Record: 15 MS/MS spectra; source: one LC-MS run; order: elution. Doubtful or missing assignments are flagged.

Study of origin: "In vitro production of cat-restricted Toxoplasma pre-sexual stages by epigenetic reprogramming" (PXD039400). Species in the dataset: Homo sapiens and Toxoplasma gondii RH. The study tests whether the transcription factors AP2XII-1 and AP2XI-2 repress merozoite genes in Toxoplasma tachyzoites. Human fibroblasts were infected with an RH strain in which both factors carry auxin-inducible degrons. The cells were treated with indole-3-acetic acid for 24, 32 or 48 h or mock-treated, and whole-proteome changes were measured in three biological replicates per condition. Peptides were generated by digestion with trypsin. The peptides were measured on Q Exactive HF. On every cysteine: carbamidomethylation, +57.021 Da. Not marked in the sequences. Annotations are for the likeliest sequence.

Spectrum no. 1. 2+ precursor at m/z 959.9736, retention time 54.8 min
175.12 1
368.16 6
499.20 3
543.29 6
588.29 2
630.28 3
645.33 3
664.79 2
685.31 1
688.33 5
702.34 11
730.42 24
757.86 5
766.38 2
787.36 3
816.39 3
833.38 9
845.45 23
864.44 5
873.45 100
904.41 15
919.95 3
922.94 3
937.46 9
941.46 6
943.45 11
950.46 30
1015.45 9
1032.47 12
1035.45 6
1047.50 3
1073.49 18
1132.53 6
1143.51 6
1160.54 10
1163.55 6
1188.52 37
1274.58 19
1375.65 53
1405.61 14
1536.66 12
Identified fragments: {"y1 +R": 175.12, "y7": 730.42, "y8 +D": 845.45, "y10 +SD": 1047.50, "y14": 1375.65, "y14(2+)": 688.33, "y15(2+) +R": 766.38, "y17(2+) +LT": 873.45, "b5": 543.29, "b11": 1073.49, "b12 +D": 1188.52, "b13(2+) +A": 630.28, "b16(2+) +SQV": 787.36, "y9-NH3": 943.45, "y15-NH3(2+)": 757.86, "y17-H2O(2+)": 864.44, "b14-H2O(2+)": 664.79, "p-H2O(2+)": 950.46}
Best candidate: GDLTRPSGSSDDASQVLGR via the M+1 peak
Confidence in the match: 99%

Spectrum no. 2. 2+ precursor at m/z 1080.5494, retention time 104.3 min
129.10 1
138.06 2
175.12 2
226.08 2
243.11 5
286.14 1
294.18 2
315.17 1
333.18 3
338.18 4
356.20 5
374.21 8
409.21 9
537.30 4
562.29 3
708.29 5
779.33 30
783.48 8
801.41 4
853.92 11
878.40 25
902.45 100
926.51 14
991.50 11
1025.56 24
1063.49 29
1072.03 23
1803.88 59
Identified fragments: {"y3 +EGK": 333.18, "y5 +TQ": 562.29, "y7 +GC": 779.33, "y8 +V": 878.40, "y9 +I": 991.50, "y15(2+)": 853.92, "y16 +P": 1803.88, "y16(2+)": 902.45, "b2 +QN": 243.11, "b3 +L": 356.20, "y1-H2O": 129.10, "y3-H2O": 315.17, "b2-NH3": 226.08, "b3-H2O": 338.18, "PPV internal": 294.18, "PPVD internal": 409.21, "PPVDK internal": 537.30}
Best candidate: QNLPPVDKEFIVGCTQEGK via the M+1 peak
Confidence in the match: 90%

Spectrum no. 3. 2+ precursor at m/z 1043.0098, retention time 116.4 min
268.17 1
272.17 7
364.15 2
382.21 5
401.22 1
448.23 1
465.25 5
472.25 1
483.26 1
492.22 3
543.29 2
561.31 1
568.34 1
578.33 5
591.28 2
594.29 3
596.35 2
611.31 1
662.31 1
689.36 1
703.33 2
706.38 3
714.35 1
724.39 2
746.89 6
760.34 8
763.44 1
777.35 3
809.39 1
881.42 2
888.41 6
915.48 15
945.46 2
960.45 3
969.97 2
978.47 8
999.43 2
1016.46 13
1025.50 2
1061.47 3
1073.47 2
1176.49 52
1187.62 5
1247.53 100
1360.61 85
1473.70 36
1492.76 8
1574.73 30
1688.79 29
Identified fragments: {"y2 +PR": 272.17, "y3 +E": 401.22, "y4 +A": 472.25, "y5 +A": 543.29, "y6 +C": 703.33, "y7 +G": 760.34, "y8 +Q": 888.41, "y9 +Q": 1016.46, "y10 +C": 1176.49, "y11 +A": 1247.53, "y12 +L": 1360.61, "y13 +L": 1473.70, "y14 +T": 1574.73, "y15 +N": 1688.79, "y18(2+) +PGL": 978.47, "b7": 611.31, "b8 +L": 724.39, "y9-NH3": 999.43, "y18-NH3(2+)": 969.97, "b7-NH3": 594.29, "b8-H2O": 706.38, "PGL internal": 268.17, "PGLN internal": 382.21, "PGLNT internal": 483.26}
Best candidate: GAPGLNTLLACQQGCAAEPR via the M+1 peak
Confidence in the match: 99%

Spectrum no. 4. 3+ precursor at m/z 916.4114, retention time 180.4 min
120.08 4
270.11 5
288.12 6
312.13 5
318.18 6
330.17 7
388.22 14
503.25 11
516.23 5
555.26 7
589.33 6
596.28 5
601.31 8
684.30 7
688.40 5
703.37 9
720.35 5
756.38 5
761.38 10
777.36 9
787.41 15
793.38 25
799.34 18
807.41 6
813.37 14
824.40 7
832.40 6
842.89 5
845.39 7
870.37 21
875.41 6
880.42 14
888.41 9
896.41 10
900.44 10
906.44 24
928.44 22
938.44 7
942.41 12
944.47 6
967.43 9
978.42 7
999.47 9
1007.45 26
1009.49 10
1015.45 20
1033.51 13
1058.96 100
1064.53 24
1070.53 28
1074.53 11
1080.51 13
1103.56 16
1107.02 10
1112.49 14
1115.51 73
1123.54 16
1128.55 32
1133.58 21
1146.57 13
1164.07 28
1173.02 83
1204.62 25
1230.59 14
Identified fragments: {"y4": 555.26, "y5 +E": 684.30, "y6 +D": 799.34, "y7 +A": 870.37, "y16(2+)": 1015.45, "y17(2+) +S": 1058.96, "y18(2+) +I": 1115.51, "y19(2+) +D": 1173.02, "b3 +GET": 288.12, "b5 +LD": 516.23, "b16(2+)": 938.44, "b3-H2O": 270.11, "b8-H2O": 845.39, "TLD internal": 330.17, "imm. F": 120.08}
Best candidate: GETLDISFTRPVMCMHADECFTK via the M+2 peak
Confidence in the match: 90%

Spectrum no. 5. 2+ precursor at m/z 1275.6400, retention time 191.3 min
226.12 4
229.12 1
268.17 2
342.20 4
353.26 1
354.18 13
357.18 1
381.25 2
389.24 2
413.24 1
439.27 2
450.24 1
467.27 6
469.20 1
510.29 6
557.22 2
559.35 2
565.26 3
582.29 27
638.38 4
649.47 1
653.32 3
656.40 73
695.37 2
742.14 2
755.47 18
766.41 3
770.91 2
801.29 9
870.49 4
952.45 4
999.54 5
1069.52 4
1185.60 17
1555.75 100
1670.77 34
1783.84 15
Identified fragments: {"y3 +LEK": 389.24, "y5 +GL": 559.35, "y6 +P": 656.40, "y7 +V": 755.47, "y8 +D": 870.49, "y9 +E": 999.54, "y11 +AD": 1185.60, "y15": 1555.75, "y16 +D": 1670.77, "y17 +I": 1783.84, "b2 +LD": 229.12, "b3 +L": 342.20, "b4 +A": 413.24, "b5 +P": 510.29, "b7 +QQ": 766.41, "y6-H2O": 638.38, "PQ internal": 226.12, "PGL internal": 268.17, "PQQ internal": 354.18, "QID internal": 357.18, "PGLL internal": 381.25, "PSADAD internal": 557.22, "PQQID internal": 582.29}
Best candidate: LDLAPQQIDPSADADEDVPGLLEK via the M+1 peak
Confidence in the match: 98%

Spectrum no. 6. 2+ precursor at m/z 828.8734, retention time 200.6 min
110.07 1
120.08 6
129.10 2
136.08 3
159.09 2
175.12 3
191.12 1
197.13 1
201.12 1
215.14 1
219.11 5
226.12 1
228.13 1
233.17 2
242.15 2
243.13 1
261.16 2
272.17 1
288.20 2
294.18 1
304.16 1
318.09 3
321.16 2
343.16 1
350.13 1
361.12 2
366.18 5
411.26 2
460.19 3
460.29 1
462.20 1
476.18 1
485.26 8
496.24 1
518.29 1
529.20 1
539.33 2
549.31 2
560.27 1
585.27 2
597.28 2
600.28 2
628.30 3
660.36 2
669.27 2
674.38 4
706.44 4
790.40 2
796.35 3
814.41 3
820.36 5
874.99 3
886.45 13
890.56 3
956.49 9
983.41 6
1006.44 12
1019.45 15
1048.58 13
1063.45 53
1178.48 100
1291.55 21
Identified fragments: {"y1 +R": 175.12, "y3 +YF": 485.26, "y4 +D": 600.28, "y6 +GY": 820.36, "y8 +GE": 1006.44, "y9 +G": 1063.45, "y10 +N[Deamidated]": 1178.48, "y11 +I": 1291.55, "b2 +FA": 219.11, "b3 +F": 366.18, "a2": 191.12, "IN[Deamidated]GG internal": 343.16, "EGY internal": 350.13, "imm. F": 120.08, "imm. Y": 136.08}
Best candidate: FAFIN[Deamidated]GGEGYDYFR
Confidence in the match: 90%

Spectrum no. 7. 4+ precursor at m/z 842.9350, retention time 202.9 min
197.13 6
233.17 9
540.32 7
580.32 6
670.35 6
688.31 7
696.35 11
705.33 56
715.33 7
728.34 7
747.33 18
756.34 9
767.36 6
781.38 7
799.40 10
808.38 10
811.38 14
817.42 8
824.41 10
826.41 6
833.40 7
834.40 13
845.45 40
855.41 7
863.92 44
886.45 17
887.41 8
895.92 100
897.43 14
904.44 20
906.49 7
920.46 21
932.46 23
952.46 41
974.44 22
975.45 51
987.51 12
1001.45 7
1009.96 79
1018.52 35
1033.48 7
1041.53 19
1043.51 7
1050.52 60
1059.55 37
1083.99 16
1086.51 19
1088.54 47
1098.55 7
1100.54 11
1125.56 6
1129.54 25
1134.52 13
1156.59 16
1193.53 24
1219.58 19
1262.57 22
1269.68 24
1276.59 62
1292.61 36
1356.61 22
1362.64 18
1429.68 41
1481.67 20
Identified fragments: {"y5": 705.33, "y8 +GGI": 932.46, "y10 +NM[Oxidation]": 1193.53, "y11 +Y": 1356.61, "y12(2+) +H": 747.33, "y15(2+) +PTV": 895.92, "y16(2+) +L": 952.46, "y18(2+) +PV": 1050.52, "b10": 1059.55, "b11 +P": 1156.59, "b12 +I": 1269.68, "y5-NH3": 688.31, "y10-CH4SO": 1129.54, "y11-CH4SO": 1292.61, "y12-CH4SO(2+)": 715.33, "y15-CH4SO(2+)": 863.92, "y15-NH3(2+)": 887.41, "y16-CH4SO(2+)": 920.46, "y18-CH4SO(2+)": 1018.52, "y19-NH3(2+)": 1098.55, "b10-H2O": 1041.53, "a2": 233.17}
Best candidate: IFAGVNAEKEPIPVLPTVHYNM[Oxidation]GGIPTNW[Dioxidation]R
Confidence in the match: 35%
Other contenders: none of these - 65%

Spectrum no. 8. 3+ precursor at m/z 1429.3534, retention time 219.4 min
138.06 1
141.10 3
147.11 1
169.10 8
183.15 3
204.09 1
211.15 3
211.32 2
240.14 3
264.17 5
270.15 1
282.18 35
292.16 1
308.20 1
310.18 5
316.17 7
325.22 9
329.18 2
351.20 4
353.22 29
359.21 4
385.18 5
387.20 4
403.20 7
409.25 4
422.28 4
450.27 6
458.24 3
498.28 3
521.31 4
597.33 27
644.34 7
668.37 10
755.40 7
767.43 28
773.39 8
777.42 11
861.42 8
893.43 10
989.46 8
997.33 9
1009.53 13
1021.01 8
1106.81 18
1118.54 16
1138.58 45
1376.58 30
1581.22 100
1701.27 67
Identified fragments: {"y1 +K": 147.11, "y2 +Y": 310.18, "y3 +V": 409.25, "y5 +ST": 597.33, "y7 +GL": 767.43, "y9 +NQ": 1009.53, "y10 +E": 1138.58, "y27(2+)": 1581.22, "b2 +AP": 169.10, "b3 +L": 282.18, "b4 +A": 353.22, "b5 +P": 450.27, "b6 +A": 521.31, "b7 +F": 668.37, "b8 +S": 755.40, "y2-H2O": 292.16, "y29-NH3(2+)": 1701.27, "b3-H2O": 264.17, "a2": 141.10, "a4": 325.22, "a5": 422.28, "PL-CO internal": 183.15, "PL internal": 211.15, "APA internal": 240.14, "PAF internal": 316.17, "APAF internal": 387.20, "PAFS internal": 403.20}
Best candidate: APLAPAFSIQESEAETQTDEERNYN[Deamidated]LLEENQGLSTVYK
Confidence in the match: 35%
Other contenders: APLAPAFSIQESEAETQTDEERN[Deamidated]YNLLEENQGLSTVYK - 35%; APLAPAFSIQESEAETQ[Deamidated]TDEERNYNLLEENQGLSTVYK - 10%; APLAPAFSIQESEAETQTDEERNYNLLEENQGLSTVYK via the M+1 peak - 10%

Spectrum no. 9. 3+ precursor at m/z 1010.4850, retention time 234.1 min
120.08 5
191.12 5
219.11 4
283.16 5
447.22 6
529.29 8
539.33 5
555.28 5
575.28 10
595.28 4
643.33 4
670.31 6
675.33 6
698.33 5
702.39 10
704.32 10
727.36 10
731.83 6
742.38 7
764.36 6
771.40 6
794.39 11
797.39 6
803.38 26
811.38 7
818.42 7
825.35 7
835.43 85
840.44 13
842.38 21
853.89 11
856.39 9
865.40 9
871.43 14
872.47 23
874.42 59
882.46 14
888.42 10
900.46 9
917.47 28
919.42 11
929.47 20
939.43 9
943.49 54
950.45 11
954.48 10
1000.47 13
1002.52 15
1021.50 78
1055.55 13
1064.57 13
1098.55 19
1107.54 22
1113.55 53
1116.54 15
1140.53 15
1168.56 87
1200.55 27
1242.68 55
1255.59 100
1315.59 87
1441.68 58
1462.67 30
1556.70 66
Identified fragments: {"y5": 575.28, "y6 +E": 704.32, "y7 +V": 803.38, "y8 +A": 874.42, "y9 +F": 1021.50, "y10 +F": 1168.56, "y11 +S": 1255.59, "y12 +W": 1441.68, "y13 +D": 1556.70, "b2 +AF": 219.11, "b4 +LD": 447.22, "b6 +VE": 675.33, "b8 +KN": 917.47, "b13-H2O(2+)": 727.36, "a2": 191.12, "PEEAK internal": 555.28, "PEEAKD internal": 670.31, "imm. F": 120.08}
Best candidate: AFLDVEKNPEEAKDWSFFAVEAEEAR via the M+2 peak
Confidence in the match: 95%

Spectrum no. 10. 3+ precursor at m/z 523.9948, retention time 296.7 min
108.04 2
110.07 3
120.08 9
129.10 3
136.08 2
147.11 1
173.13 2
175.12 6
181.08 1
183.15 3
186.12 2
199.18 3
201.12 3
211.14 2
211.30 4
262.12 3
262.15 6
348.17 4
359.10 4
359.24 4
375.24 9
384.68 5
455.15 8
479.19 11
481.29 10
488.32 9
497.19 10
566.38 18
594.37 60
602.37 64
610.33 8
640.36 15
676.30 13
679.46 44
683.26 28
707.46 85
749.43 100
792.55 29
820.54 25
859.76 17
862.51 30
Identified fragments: {"y1 +R": 175.12, "y2 +S": 262.15, "y3 +L": 375.24, "y4 +L": 488.32, "y5 +N": 602.37, "y6 +F": 749.43, "y7 +L": 862.51, "b5": 481.29, "b6 +I": 594.37, "b7 +L": 707.46, "b8 +L": 820.54, "a6": 566.38, "a7": 679.46, "a8": 792.55, "LS-CO internal": 173.13, "LS internal": 201.12, "FN internal": 262.12, "imm. F": 120.08}
Best candidate: LRPGGILLFNLLSR via the M+1 peak
Confidence in the match: 99%

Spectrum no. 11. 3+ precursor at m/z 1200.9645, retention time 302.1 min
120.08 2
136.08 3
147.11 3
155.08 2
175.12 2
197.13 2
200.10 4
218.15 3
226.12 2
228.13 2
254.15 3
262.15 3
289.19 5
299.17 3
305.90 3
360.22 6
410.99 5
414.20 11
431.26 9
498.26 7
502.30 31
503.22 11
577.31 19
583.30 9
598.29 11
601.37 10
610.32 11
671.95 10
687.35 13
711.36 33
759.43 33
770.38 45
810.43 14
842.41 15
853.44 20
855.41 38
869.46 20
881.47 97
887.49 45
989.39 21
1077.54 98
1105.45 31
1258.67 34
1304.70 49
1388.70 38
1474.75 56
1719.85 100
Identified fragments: {"y1 +K": 147.11, "y2 +A": 218.15, "y3 +A": 289.19, "y4 +A": 360.22, "y5 +A": 431.26, "y6 +A": 502.30, "y7 +V": 601.37, "y9 +SA": 759.43, "y10 +Q": 887.49, "y14": 1258.67, "y15(2+) +D": 687.35, "y16 +T": 1474.75, "y19 +SSA": 1719.85, "b3 +GAA": 200.10, "b4 +V": 299.17, "b5 +D": 414.20, "b7 +PV": 610.32, "b8 +T": 711.36, "b10 +GL": 881.47, "imm. F": 120.08}
Best candidate: GAAVDPVTGLPVNFSAATVLSSATDGNSLQSAVAAAAAK via the M+1 peak
Confidence in the match: 95%

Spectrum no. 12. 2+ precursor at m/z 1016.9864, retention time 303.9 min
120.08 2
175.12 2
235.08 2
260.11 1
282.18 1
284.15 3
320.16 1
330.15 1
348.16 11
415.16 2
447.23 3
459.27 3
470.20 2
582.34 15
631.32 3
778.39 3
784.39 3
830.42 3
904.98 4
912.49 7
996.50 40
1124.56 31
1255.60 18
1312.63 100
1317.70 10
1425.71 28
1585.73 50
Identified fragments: {"y1 +R": 175.12, "y4 +FFI": 582.34, "y8": 996.50, "y10 +GA": 1124.56, "y11 +M": 1255.60, "y12 +G": 1312.63, "y13 +I": 1425.71, "y14 +C": 1585.73, "b2 +M[Oxidation]S": 235.08, "b3 +I": 348.16, "b4 +V": 447.23, "b3-H2O": 330.15, "a3": 320.16, "VC internal": 260.11, "imm. F": 120.08}
Best candidate: M[Oxidation]SIVCIGMGAPMADFFIR via the M+1 peak
Confidence in the match: 99%

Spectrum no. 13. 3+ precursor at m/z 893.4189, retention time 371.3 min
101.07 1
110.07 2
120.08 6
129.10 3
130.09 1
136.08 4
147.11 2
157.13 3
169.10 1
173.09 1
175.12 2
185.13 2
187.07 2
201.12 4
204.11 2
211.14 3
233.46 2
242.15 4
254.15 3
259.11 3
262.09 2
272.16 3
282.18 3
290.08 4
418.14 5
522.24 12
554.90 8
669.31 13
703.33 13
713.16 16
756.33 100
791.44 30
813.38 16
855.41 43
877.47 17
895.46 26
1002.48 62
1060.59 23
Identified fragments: {"y1 +K": 147.11, "y4 +CQS": 522.24, "y5 +F": 669.31, "y6 +S": 756.33, "y7 +V": 855.41, "y8 +F": 1002.48, "b2 +AL": 185.13, "b3 +S": 272.16, "y1-H2O": 129.10, "y1-NH3": 130.09, "y3-NH3(2+)": 173.09, "b3-H2O": 254.15, "b8-H2O": 813.38, "a2": 157.13, "LS internal": 201.12, "LQ internal": 242.15, "CE-CO internal": 262.09, "CE internal": 290.08, "CEQ internal": 418.14, "imm. Q": 101.07, "imm. F": 120.08}
Best candidate: ALSMAEDLLQSVCEQFVSFCQSK via the M+1 peak
Confidence in the match: 90%

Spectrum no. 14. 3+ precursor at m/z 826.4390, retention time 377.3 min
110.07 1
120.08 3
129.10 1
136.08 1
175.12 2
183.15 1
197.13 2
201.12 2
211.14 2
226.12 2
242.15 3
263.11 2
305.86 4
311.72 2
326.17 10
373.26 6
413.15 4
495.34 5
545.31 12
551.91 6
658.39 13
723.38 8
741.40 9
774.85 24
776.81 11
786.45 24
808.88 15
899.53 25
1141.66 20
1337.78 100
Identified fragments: {"y1 +R": 175.12, "y3 +VV": 373.26, "y5 +GD": 545.31, "y6 +L": 658.39, "y7 +Q": 786.45, "y8 +L": 899.53, "y10 +EL": 1141.66, "y12 +PV": 1337.78, "IP-CO internal": 183.15, "PV internal": 197.13, "IP internal": 211.14, "LQ internal": 242.15, "PVE internal": 326.17, "imm. F": 120.08, "imm. Y": 136.08}
Best candidate: SAAEYFDEIIPVELLQLGDVVR via the M+1 peak
Confidence in the match: 90%

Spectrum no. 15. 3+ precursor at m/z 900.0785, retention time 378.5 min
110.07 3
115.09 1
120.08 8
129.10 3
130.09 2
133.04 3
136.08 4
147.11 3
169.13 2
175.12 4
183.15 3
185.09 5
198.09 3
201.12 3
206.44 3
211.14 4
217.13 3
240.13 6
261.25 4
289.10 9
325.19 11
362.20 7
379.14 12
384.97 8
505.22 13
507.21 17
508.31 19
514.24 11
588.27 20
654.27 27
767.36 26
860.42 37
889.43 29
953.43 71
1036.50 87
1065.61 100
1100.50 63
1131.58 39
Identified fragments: {"y1 +K": 147.11, "y4 +NDE": 505.22, "y8": 953.43, "y9 +F": 1100.50, "b3 +AFC": 379.14, "b4 +Q": 507.21, "b5 +F": 654.27, "b6 +I": 767.36, "y1-H2O": 129.10, "y1-NH3": 130.09, "y8-CH4SO": 889.43, "y9-CH4SO": 1036.50, "imm. F": 120.08, "imm. C(cam)": 133.04}
Best candidate: AFCQFIMDPICTLFTSIM[Oxidation]NDEK via the M+1 peak
Confidence in the match: 90%